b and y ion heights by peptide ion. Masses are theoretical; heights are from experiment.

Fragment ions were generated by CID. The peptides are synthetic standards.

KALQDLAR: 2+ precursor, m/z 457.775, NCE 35
peak_mz 175.119 y 10 id y1+; peak_mz 200.139 y 5 id b2+; peak_mz 221.145 y 1 id b4++; peak_mz 246.156 y 4 id y2+; peak_mz 301.666 y 1 id y5++;
peak_mz 313.223 y 5 id b3+; peak_mz 335.200 y 1 id b6++; peak_mz 358.208 y 4 id y6++; peak_mz 359.240 y 47 id y3+; peak_mz 370.719 y 1 id b7++;
peak_mz 393.727 y 1 id y7++; peak_mz 441.282 y 4 id b4+; peak_mz 474.267 y 24 id y4+; peak_mz 556.309 y 26 id b5+; peak_mz 602.326 y 36 id y5+;
peak_mz 669.393 y 3 id b6+; peak_mz 715.410 y 70 id y6+; peak_mz 740.430 y 6 id b7+; peak_mz 786.447 y 100 id y7+

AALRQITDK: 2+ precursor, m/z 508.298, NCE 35
peak_mz 143.081 y 1 id b2+; peak_mz 147.113 y 7 id y1+; peak_mz 256.166 y 1 id b3+; peak_mz 262.140 y 23 id y2+; peak_mz 327.208 y 4 id b6++;
peak_mz 363.187 y 31 id y3+; peak_mz 377.732 y 3 id b7++; peak_mz 380.719 y 2 id y6++; peak_mz 412.267 y 9 id b4+; peak_mz 435.246 y 3 id b8++;
peak_mz 437.261 y 18 id y7++; peak_mz 472.780 y 12 id y8++; peak_mz 476.271 y 7 id y4+; peak_mz 540.325 y 10 id b5+; peak_mz 604.330 y 5 id y5+;
peak_mz 653.409 y 54 id b6+; peak_mz 754.457 y 48 id b7+; peak_mz 760.431 y 6 id y6+; peak_mz 869.484 y 100 id b8+; peak_mz 873.515 y 5 id y7+;
peak_mz 944.552 y 1 id y8+

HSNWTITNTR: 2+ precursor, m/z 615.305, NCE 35
peak_mz 175.119 y 1 id y1+; peak_mz 225.098 y 28 id b2+; peak_mz 276.167 y 2 id y2+; peak_mz 302.674 y 1 id y5++; peak_mz 313.638 y 1 id b5++;
peak_mz 339.141 y 6 id b3+; peak_mz 353.198 y 1 id y6++; peak_mz 370.180 y 1 id b6++; peak_mz 390.210 y 5 id y3+; peak_mz 446.238 y 1 id y7++;
peak_mz 477.725 y 1 id b8++; peak_mz 491.257 y 26 id y4+; peak_mz 503.259 y 1 id y8++; peak_mz 525.220 y 15 id b4+; peak_mz 528.249 y 1 id b9++;
peak_mz 546.775 y 1 id y9++; peak_mz 604.341 y 13 id y5+; peak_mz 626.268 y 3 id b5+; peak_mz 705.389 y 54 id y6+; peak_mz 739.352 y 9 id b6+;
peak_mz 840.400 y 3 id b7+; peak_mz 891.468 y 58 id y7+; peak_mz 954.443 y 3 id b8+; peak_mz 1005.511 y 100 id y8+; peak_mz 1055.490 y 2 id b9+;
peak_mz 1092.543 y 66 id y9+

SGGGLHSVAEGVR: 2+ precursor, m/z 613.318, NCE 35
peak_mz 175.119 y 1 id y1+; peak_mz 202.082 y 1 id b3+; peak_mz 259.104 y 5 id b4+; peak_mz 274.187 y 1 id y2+; peak_mz 331.209 y 23 id y3+;
peak_mz 372.188 y 7 id b5+; peak_mz 383.696 y 1 id b9++; peak_mz 427.728 y 46 id y8++; peak_mz 448.217 y 1 id b10++; peak_mz 460.251 y 9 id y4+;
peak_mz 476.728 y 1 id b11++; peak_mz 484.270 y 4 id y9++; peak_mz 509.247 y 36 id b6+; peak_mz 512.780 y 15 id y10++; peak_mz 526.262 y 1 id b12++;
peak_mz 531.289 y 35 id y5+; peak_mz 541.291 y 29 id y11++; peak_mz 569.802 y 8 id y12++; peak_mz 596.279 y 14 id b7+; peak_mz 630.357 y 29 id y6+;
peak_mz 695.347 y 12 id b8+; peak_mz 717.389 y 100 id y7+; peak_mz 766.384 y 8 id b9+; peak_mz 854.448 y 72 id y8+; peak_mz 895.427 y 21 id b10+;
peak_mz 952.448 y 3 id b11+; peak_mz 967.532 y 2 id y9+; peak_mz 1024.553 y 1 id y10+; peak_mz 1051.517 y 10 id b12+; peak_mz 1081.575 y 1 id y11+

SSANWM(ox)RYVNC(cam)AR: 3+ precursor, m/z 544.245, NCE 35
peak_mz 175.071 y 9 id b2+; peak_mz 175.119 y 9 id y1+; peak_mz 203.597 y 1 id y3++; peak_mz 246.108 y 5 id b3+; peak_mz 246.156 y 5 id y2+;
peak_mz 260.618 y 5 id y4++; peak_mz 310.153 y 3 id y5++; peak_mz 360.151 y 5 id b4+; peak_mz 406.187 y 7 id y3+; peak_mz 425.187 y 4 id b7++;
peak_mz 469.735 y 20 id y7++; peak_mz 506.719 y 12 id b8++; peak_mz 520.230 y 69 id y4+; peak_mz 543.253 y 1 id y8++; peak_mz 556.253 y 13 id b9++;
peak_mz 613.275 y 3 id b10++; peak_mz 619.298 y 15 id y5+; peak_mz 636.292 y 39 id y9++; peak_mz 693.266 y 62 id b6+; peak_mz 693.290 y 62 id b11++;
peak_mz 693.314 y 62 id y10++; peak_mz 728.808 y 100 id b12++; peak_mz 728.832 y 100 id y11++; peak_mz 772.348 y 9 id y12++; peak_mz 782.361 y 4 id y6+;
peak_mz 849.367 y 1 id b7+; peak_mz 938.463 y 1 id y7+; peak_mz 1012.431 y 2 id b8+; peak_mz 1111.499 y 1 id b9+

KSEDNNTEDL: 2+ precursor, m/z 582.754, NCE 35
peak_mz 216.134 y 1 id b2+; peak_mz 247.129 y 15 id y2+; peak_mz 345.177 y 2 id b3+; peak_mz 376.171 y 3 id y3+; peak_mz 395.172 y 1 id b7++;
peak_mz 459.694 y 2 id b8++; peak_mz 460.204 y 3 id b4+; peak_mz 477.219 y 5 id y4+; peak_mz 517.207 y 56 id b9++; peak_mz 574.247 y 100 id b5+;
peak_mz 591.262 y 1 id y5+; peak_mz 688.290 y 5 id b6+; peak_mz 705.305 y 2 id y6+; peak_mz 789.337 y 11 id b7+; peak_mz 820.332 y 1 id y7+;
peak_mz 918.380 y 34 id b8+; peak_mz 949.375 y 1 id y8+; peak_mz 1033.407 y 13 id b9+; peak_mz 1036.406 y 8 id y9+

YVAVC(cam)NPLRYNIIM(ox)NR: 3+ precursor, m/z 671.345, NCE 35
peak_mz 218.602 y 1 id y3++; peak_mz 263.139 y 8 id b2+; peak_mz 275.144 y 1 id y4++; peak_mz 289.162 y 1 id y2+; peak_mz 334.176 y 4 id b3+;
peak_mz 388.708 y 1 id y6++; peak_mz 433.245 y 2 id b4+; peak_mz 436.197 y 2 id y3+; peak_mz 537.282 y 2 id b9++; peak_mz 548.290 y 2 id y8++;
peak_mz 549.281 y 17 id y4+; peak_mz 593.275 y 1 id b5+; peak_mz 604.832 y 1 id y9++; peak_mz 618.813 y 1 id b10++; peak_mz 653.358 y 9 id y10++;
peak_mz 662.365 y 6 id y5+; peak_mz 675.835 y 2 id b11++; peak_mz 707.318 y 1 id b6+; peak_mz 710.380 y 6 id y11++; peak_mz 732.377 y 16 id b12++;
peak_mz 776.408 y 1 id y6+; peak_mz 788.919 y 1 id b13++; peak_mz 790.395 y 26 id y12++; peak_mz 804.371 y 1 id b7+; peak_mz 839.929 y 15 id y13++;
peak_mz 862.437 y 2 id b14++; peak_mz 875.448 y 100 id y14++; peak_mz 917.455 y 1 id b8+; peak_mz 919.458 y 1 id b15++; peak_mz 924.982 y 2 id y15++;
peak_mz 939.472 y 2 id y7+; peak_mz 1073.556 y 1 id b9+; peak_mz 1236.619 y 1 id b10+; peak_mz 1350.662 y 1 id b11+; peak_mz 1463.746 y 1 id b12+;
peak_mz 1576.830 y 1 id b13+

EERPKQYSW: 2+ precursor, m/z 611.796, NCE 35
peak_mz 205.097 y 21 id y1+; peak_mz 259.092 y 2 id b2+; peak_mz 292.129 y 45 id y2+; peak_mz 356.177 y 1 id y5++; peak_mz 384.704 y 2 id b6++;
peak_mz 404.703 y 3 id y6++; peak_mz 415.194 y 41 id b3+; peak_mz 455.193 y 14 id y3+; peak_mz 466.235 y 7 id b7++; peak_mz 482.754 y 31 id y7++;
peak_mz 509.751 y 39 id b8++; peak_mz 512.246 y 8 id b4+; peak_mz 547.275 y 100 id y8++; peak_mz 583.251 y 12 id y4+; peak_mz 640.341 y 38 id b5+;
peak_mz 711.346 y 2 id y5+; peak_mz 768.400 y 55 id b6+; peak_mz 808.399 y 33 id y6+; peak_mz 931.463 y 51 id b7+; peak_mz 964.500 y 5 id y7+;
peak_mz 1018.495 y 13 id b8+; peak_mz 1093.542 y 1 id y8+

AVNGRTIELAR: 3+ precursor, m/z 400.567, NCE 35
peak_mz 171.113 y 8 id b2+; peak_mz 175.119 y 1 id y1+; peak_mz 180.124 y 1 id y3++; peak_mz 244.645 y 1 id y4++; peak_mz 246.156 y 1 id y2+;
peak_mz 285.156 y 1 id b3+; peak_mz 300.167 y 1 id b6++; peak_mz 301.187 y 1 id y5++; peak_mz 356.709 y 4 id b7++; peak_mz 359.240 y 2 id y3+;
peak_mz 421.230 y 1 id b8++; peak_mz 429.761 y 1 id y7++; peak_mz 458.272 y 7 id y8++; peak_mz 477.772 y 1 id b9++; peak_mz 488.283 y 4 id y4+;
peak_mz 498.278 y 1 id b5+; peak_mz 513.291 y 1 id b10++; peak_mz 515.294 y 100 id y9++; peak_mz 564.828 y 2 id y10++; peak_mz 599.326 y 1 id b6+;
peak_mz 601.367 y 1 id y5+; peak_mz 702.414 y 1 id y6+; peak_mz 712.410 y 1 id b7+; peak_mz 841.453 y 1 id b8+

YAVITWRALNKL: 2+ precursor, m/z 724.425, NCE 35
peak_mz 235.108 y 29 id b2+; peak_mz 260.197 y 11 id y2+; peak_mz 334.176 y 41 id b3+; peak_mz 374.240 y 13 id y3+; peak_mz 447.260 y 6 id b4+;
peak_mz 450.774 y 1 id y7++; peak_mz 481.266 y 1 id b8++; peak_mz 487.324 y 4 id y4+; peak_mz 501.298 y 8 id y8++; peak_mz 537.808 y 1 id b9++;
peak_mz 548.308 y 8 id b5+; peak_mz 557.840 y 53 id y9++; peak_mz 558.361 y 53 id y5+; peak_mz 607.374 y 63 id y10++; peak_mz 642.893 y 20 id y11++;
peak_mz 658.877 y 26 id b11++; peak_mz 714.462 y 17 id y6+; peak_mz 734.387 y 1 id b6+; peak_mz 890.488 y 24 id b7+; peak_mz 900.541 y 49 id y7+;
peak_mz 961.525 y 17 id b8+; peak_mz 1001.589 y 100 id y8+; peak_mz 1074.609 y 59 id b9+; peak_mz 1114.673 y 40 id y9+; peak_mz 1188.652 y 44 id b10+;
peak_mz 1213.742 y 9 id y10+; peak_mz 1284.779 y 1 id y11+; peak_mz 1316.747 y 2 id b11+

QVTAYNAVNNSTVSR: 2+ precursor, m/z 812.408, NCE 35
peak_mz 228.134 y 1 id b2+; peak_mz 262.151 y 15 id y2+; peak_mz 329.182 y 4 id b3+; peak_mz 361.219 y 8 id y3+; peak_mz 389.196 y 1 id y7++;
peak_mz 400.219 y 4 id b4+; peak_mz 438.730 y 1 id y8++; peak_mz 462.267 y 15 id y4+; peak_mz 474.249 y 1 id y9++; peak_mz 531.270 y 2 id y10++;
peak_mz 549.299 y 21 id y5+; peak_mz 563.282 y 9 id b5+; peak_mz 612.802 y 8 id y11++; peak_mz 648.321 y 4 id y12++; peak_mz 663.342 y 26 id y6+;
peak_mz 677.325 y 7 id b6+; peak_mz 698.844 y 18 id y13++; peak_mz 748.362 y 11 id b7+; peak_mz 748.379 y 11 id y14++; peak_mz 777.385 y 100 id y7+;
peak_mz 847.431 y 13 id b8+; peak_mz 876.453 y 61 id y8+; peak_mz 947.490 y 49 id y9+; peak_mz 961.474 y 6 id b9+; peak_mz 1061.533 y 75 id y10+;
peak_mz 1075.517 y 5 id b10+; peak_mz 1162.549 y 7 id b11+; peak_mz 1224.597 y 37 id y11+; peak_mz 1263.596 y 4 id b12+; peak_mz 1295.634 y 16 id y12+;
peak_mz 1362.665 y 10 id b13+; peak_mz 1396.682 y 35 id y13+; peak_mz 1449.697 y 4 id b14+; peak_mz 1495.750 y 1 id y14+

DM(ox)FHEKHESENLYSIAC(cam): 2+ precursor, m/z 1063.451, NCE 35
peak_mz 363.170 y 1 id y3+; peak_mz 410.138 y 1 id b3+; peak_mz 450.202 y 2 id y4+; peak_mz 547.197 y 3 id b4+; peak_mz 579.238 y 1 id b9++;
peak_mz 613.265 y 4 id y5+; peak_mz 643.759 y 1 id b10++; peak_mz 661.788 y 1 id y11++; peak_mz 676.240 y 7 id b5+; peak_mz 700.780 y 1 id b11++;
peak_mz 725.835 y 3 id y12++; peak_mz 726.349 y 2 id y6+; peak_mz 757.322 y 6 id b12++; peak_mz 790.357 y 1 id y13++; peak_mz 804.334 y 5 id b6+;
peak_mz 838.854 y 24 id b13++; peak_mz 840.392 y 8 id y7+; peak_mz 882.370 y 23 id b14++; peak_mz 932.420 y 4 id y15++; peak_mz 938.912 y 67 id b15++;
peak_mz 941.393 y 1 id b7+; peak_mz 969.435 y 2 id y8+; peak_mz 974.431 y 100 id b16++; peak_mz 1005.938 y 31 id y16++; peak_mz 1056.467 y 1 id y9+;
peak_mz 1070.436 y 2 id b8+; peak_mz 1157.468 y 2 id b9+; peak_mz 1185.509 y 2 id y10+; peak_mz 1286.511 y 7 id b10+; peak_mz 1322.568 y 7 id y11+;
peak_mz 1400.554 y 4 id b11+; peak_mz 1450.663 y 7 id y12+; peak_mz 1513.638 y 10 id b12+; peak_mz 1579.706 y 3 id y13+; peak_mz 1676.701 y 10 id b13+;
peak_mz 1716.765 y 1 id y14+; peak_mz 1763.733 y 1 id b14+; peak_mz 1863.833 y 1 id y15+; peak_mz 1876.817 y 1 id b15+; peak_mz 1947.854 y 1 id b16+

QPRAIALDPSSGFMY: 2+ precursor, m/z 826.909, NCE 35
peak_mz 313.122 y 7 id y2+; peak_mz 375.735 y 1 id b7++; peak_mz 382.220 y 1 id b3+; peak_mz 433.248 y 1 id b8++; peak_mz 453.257 y 1 id b4+;
peak_mz 460.190 y 1 id y3+; peak_mz 517.212 y 2 id y4+; peak_mz 525.291 y 1 id b10++; peak_mz 566.341 y 9 id b5+; peak_mz 568.807 y 1 id b11++;
peak_mz 597.317 y 2 id b12++; peak_mz 604.244 y 4 id y5+; peak_mz 637.378 y 5 id b6+; peak_mz 670.852 y 24 id b13++; peak_mz 691.276 y 4 id y6+;
peak_mz 714.353 y 1 id y13++; peak_mz 736.372 y 36 id b14++; peak_mz 750.462 y 29 id b7+; peak_mz 762.879 y 2 id y14++; peak_mz 788.328 y 100 id y7+;
peak_mz 865.489 y 60 id b8+; peak_mz 903.355 y 39 id y8+; peak_mz 962.542 y 1 id b9+; peak_mz 1016.439 y 7 id y9+; peak_mz 1049.574 y 4 id b10+;
peak_mz 1087.476 y 12 id y10+; peak_mz 1136.606 y 4 id b11+; peak_mz 1193.627 y 3 id b12+; peak_mz 1200.561 y 2 id y11+; peak_mz 1271.598 y 1 id y12+;
peak_mz 1340.696 y 10 id b13+; peak_mz 1427.699 y 1 id y13+; peak_mz 1471.736 y 1 id b14+; peak_mz 1524.752 y 1 id y14+